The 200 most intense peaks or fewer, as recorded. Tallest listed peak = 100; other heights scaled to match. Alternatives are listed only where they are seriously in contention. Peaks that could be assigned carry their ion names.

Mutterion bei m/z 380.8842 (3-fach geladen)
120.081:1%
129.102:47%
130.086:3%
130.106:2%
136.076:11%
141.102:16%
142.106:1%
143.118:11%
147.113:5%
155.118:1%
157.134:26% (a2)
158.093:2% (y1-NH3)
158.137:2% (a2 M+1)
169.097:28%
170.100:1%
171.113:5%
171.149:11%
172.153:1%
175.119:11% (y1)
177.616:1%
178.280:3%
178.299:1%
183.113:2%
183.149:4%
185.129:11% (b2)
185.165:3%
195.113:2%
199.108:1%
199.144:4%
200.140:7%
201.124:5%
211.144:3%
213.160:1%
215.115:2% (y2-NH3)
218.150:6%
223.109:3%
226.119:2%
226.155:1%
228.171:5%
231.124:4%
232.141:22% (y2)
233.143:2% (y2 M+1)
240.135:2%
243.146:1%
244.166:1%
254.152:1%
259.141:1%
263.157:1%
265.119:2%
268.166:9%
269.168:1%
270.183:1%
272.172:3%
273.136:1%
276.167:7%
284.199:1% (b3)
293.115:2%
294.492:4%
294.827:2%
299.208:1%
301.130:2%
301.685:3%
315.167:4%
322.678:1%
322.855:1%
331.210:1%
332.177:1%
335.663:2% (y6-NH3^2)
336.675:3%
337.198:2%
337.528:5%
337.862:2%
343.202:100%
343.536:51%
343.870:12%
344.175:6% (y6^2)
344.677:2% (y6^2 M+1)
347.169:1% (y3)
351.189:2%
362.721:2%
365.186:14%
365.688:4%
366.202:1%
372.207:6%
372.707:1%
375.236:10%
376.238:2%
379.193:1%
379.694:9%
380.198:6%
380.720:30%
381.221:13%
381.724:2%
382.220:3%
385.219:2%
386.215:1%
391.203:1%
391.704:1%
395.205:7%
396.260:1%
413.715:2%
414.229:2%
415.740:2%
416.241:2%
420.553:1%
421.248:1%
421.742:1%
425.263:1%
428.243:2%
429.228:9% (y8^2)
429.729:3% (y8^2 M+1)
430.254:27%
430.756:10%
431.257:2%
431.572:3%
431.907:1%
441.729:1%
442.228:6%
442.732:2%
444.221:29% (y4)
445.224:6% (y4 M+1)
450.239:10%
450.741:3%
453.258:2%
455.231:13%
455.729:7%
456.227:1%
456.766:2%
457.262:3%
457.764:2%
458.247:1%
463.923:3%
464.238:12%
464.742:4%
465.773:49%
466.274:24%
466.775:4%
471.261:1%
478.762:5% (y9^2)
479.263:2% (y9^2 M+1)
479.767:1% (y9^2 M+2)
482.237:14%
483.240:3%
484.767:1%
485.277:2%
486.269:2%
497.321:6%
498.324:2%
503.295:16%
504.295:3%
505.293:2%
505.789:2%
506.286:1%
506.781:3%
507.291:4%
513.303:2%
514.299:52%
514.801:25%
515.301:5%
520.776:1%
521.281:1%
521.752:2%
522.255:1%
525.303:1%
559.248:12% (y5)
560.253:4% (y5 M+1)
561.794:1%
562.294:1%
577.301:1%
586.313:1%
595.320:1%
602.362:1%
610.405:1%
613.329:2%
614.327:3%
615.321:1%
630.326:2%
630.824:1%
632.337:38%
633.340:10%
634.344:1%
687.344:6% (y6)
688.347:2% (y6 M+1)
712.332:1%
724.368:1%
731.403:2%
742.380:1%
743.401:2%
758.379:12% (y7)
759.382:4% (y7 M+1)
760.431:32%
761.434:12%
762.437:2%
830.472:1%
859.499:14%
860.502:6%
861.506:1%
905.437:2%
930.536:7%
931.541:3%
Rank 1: ALVVAKDPDGR
Confidence: confident
Modified residues: none | Mass error: +0.8 ppm | Source protein: Tudor domain-containing protein 6 (Tdrd6, P61407) | Residues: 1130-1140 | Order not fixed by the main ion series: A1-L2
Probable second peptide in the scan: IPAVKEQVTR [z=3] - 211.144 b2, 276.167 y2, 375.236 y3, 503.295 y4, 632.337 y5, 760.431 y6, 859.499 y7, 930.536 y8

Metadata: Sample from Mus musculus. Sample conditions: material: chromatoid body from testis; genotype: Smg6 germ-cell conditional knockout (Ngn3-Cre); extract: DDX4 immunoprecipitation (chromatoid body isolation). Cleaved with trypsin. Run on LTQ Orbitrap Elite, fragmented with HCD.